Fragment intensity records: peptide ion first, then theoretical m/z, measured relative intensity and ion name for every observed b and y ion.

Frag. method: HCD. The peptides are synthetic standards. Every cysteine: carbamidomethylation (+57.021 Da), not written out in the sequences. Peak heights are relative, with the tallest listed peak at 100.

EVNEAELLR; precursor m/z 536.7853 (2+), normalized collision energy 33
175.119:42 "y1";
229.118:12 "b2";
288.203:24 "y2";
343.161:6 "b3";
401.287:35 "y3";
472.204:2 "b4";
530.330:53 "y4";
601.367:93 "y5";
730.409:40 "y6";
844.452:100 "y7";
943.521:3 "y8"

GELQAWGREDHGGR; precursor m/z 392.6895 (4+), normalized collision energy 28
175.119:4 "y1";
187.071:21 "b2";
213.614:5 "y4++";
271.128:4 "y5++";
289.162:10 "y3";
295.142:4 "y8+++";
300.155:2 "b3";
357.169:7 "y9+++";
380.848:25 "y10+++";
413.699:2 "y7++";
423.534:5 "y11+++";
426.221:24 "y4";
442.210:27 "y8++";
461.229:9 "y12+++";
535.250:38 "y9++";
541.248:3 "y5";
570.768:100 "y10++";
571.765:19 "b10++";
634.798:24 "y11++"

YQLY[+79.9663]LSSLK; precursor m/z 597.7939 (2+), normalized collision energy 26
147.113:4 "y1";
260.197:2 "y2";
292.129:55 "b2";
347.229:3 "y3";
405.213:6 "b3";
434.261:6 "y4";
452.233:3 "y7++";
516.262:10 "y8++";
547.345:8 "y5";
648.243:3 "b4";
761.327:1 "b5";
790.375:27 "y6";
903.459:100 "y7";
1031.517:2 "y8"

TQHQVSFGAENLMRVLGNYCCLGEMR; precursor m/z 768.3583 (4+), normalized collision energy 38
175.119:56 "y1";
230.114:10 "b2";
306.159:63 "y2";
367.172:42 "b3";
435.202:10 "y3";
492.223:100 "y4";
495.231:44 "b4";
594.299:28 "b5";
605.308:56 "y5";
681.331:10 "b6";
729.337:4 "y18+++";
765.338:77 "y6";
800.388:13 "b14++";
814.379:7 "y13++";
849.923:7 "b15++";
879.899:11 "y14++";
885.421:11 "b8";
906.465:7 "b16++";
925.369:42 "y7";
934.975:3 "b17++";
936.441:8 "y15++";
956.458:11 "b9";
991.997:6 "b18++";
993.462:15 "y16++";
1057.984:8 "y17++";
1073.529:4 "b19++";
1085.501:4 "b10";
1088.432:4 "y8";
1093.502:3 "y18++";
1122.013:4 "y19++";
1259.497:7 "y10";
1599.770:4 "b14"

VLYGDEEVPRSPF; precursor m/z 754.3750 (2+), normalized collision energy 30
166.086:1 "y1";
213.160:36 "b2";
263.139:15 "y2";
350.171:3 "y3";
376.223:3 "b3";
433.245:2 "b4";
506.272:5 "y4";
548.271:2 "b5";
603.325:100 "y5";
648.299:7 "y11++";
677.314:2 "b6";
702.393:21 "y6";
806.357:5 "b7";
831.436:18 "y7";
905.425:2 "b8";
960.479:16 "y8";
1075.505:12 "y9";
1132.527:42 "y10";
1158.579:2 "b10";
1245.611:2 "b11";
1295.590:35 "y11";
1408.674:2 "y12"

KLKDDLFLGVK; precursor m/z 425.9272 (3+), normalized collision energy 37
147.113:100 "y1";
242.186:16 "b2";
246.181:23 "y2";
300.671:4 "b5++";
303.203:82 "y3";
357.213:7 "b6++";
370.281:5 "b3";
416.287:61 "y4";
485.308:5 "b4";
563.355:27 "y5";
600.335:11 "b5";
676.439:5 "y6";
713.419:9 "b6";
791.466:5 "y7";
860.488:5 "b7";
906.493:5 "y8"

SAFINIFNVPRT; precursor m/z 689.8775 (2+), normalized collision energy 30
159.076:13 "b2";
276.167:4 "y2";
306.145:88 "b3";
373.219:71 "y3";
419.229:11 "b4";
472.288:17 "y4";
533.272:12 "b5";
586.331:34 "y5";
610.843:1 "y10++";
646.356:10 "b6";
733.399:100 "y6";
846.483:37 "y7";
960.526:98 "y8";
1006.536:3 "b9";
1073.610:25 "y9";
1220.679:4 "y10"

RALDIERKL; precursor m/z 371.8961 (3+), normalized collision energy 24
132.102:5 "y1";
208.653:7 "y3++";
228.146:7 "b2";
260.197:1 "y2";
273.174:6 "y4++";
329.716:75 "y5++";
341.230:13 "b3";
387.229:3 "y6++";
416.298:9 "y3";
427.746:4 "b7++";
456.257:100 "b4";
491.793:29 "b8++";
545.341:42 "y4";
569.341:7 "b5";
658.425:8 "y5";
698.383:5 "b6";
773.452:3 "y6"

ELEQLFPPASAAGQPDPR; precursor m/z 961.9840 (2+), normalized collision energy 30
175.119:3 "y1";
243.134:8 "b2";
272.172:73 "y2";
372.177:5 "b3";
484.251:4 "y4";
500.235:11 "b4";
582.294:12 "y12++";
613.319:10 "b5";
669.331:2 "y6";
740.369:2 "y7";
760.388:4 "b6";
811.406:2 "y8";
898.438:4 "y9";
969.475:2 "y10";
1066.528:9 "y11";
1163.580:100 "y12";
1310.649:21 "y13";
1311.658:5 "b13";
1423.733:3 "y14"

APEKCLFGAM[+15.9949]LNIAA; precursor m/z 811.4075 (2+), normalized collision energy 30
161.092:12 "y2";
169.097:16 "b2";
274.176:11 "y3";
298.140:13 "b3";
388.219:4 "y4";
426.235:13 "b4";
487.742:20 "b9++";
561.260:58 "b10++";
586.265:10 "b5";
617.802:26 "b11++";
674.823:100 "b12++";
699.349:61 "b6";
731.365:51 "b13++";
766.884:8 "b14++";
776.397:4 "y8";
846.418:53 "b7";
903.439:18 "b8";
974.476:39 "b9";
1121.512:29 "b10";
1234.596:13 "b11";
1348.639:17 "b12"

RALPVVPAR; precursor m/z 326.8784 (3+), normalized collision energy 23
172.108:17 "y3++";
175.119:10 "y1";
219.645:8 "b4++";
221.642:3 "y4++";
246.156:4 "y2";
319.703:1 "y6++";
341.230:40 "b3";
343.209:100 "y3";
438.282:1 "b4";
442.277:19 "y4";
537.351:91 "b5";
541.346:3 "y5";
636.419:7 "b6"

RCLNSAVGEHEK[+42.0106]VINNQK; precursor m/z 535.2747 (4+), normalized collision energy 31
147.113:11 "y1";
159.073:5 "b2++";
272.637:6 "b4++";
275.171:7 "y2";
316.153:25 "b5++";
317.139:11 "b2";
389.214:9 "y3";
430.223:20 "b3";
503.257:26 "y4";
544.266:26 "b4";
576.312:35 "y9++";
616.341:29 "y5";
631.298:54 "b5";
669.344:95 "y11++";
702.335:50 "b6";
712.341:9 "b12++";
715.410:8 "y6";
718.878:100 "y12++";
754.397:23 "y13++";
797.913:11 "y14++";
885.515:8 "y7"

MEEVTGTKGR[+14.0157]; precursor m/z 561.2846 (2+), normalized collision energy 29
189.135:2 "y1";
246.156:6 "y2";
261.090:48 "b2";
317.188:7 "y6++";
366.722:16 "y7++";
374.251:6 "y3";
390.133:56 "b3";
431.243:44 "y8++";
475.299:7 "y4";
489.201:11 "b4";
495.764:29 "y9++";
532.320:45 "y5";
590.249:5 "b5";
633.368:100 "y6";
732.436:40 "y7";
861.479:57 "y8";
990.521:14 "y9"

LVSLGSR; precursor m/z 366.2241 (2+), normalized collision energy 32
175.119:18 "y1";
213.160:10 "b2";
262.151:1 "y2";
300.192:2 "b3";
319.172:13 "y3";
432.257:9 "y4";
519.289:100 "y5";
618.357:16 "y6"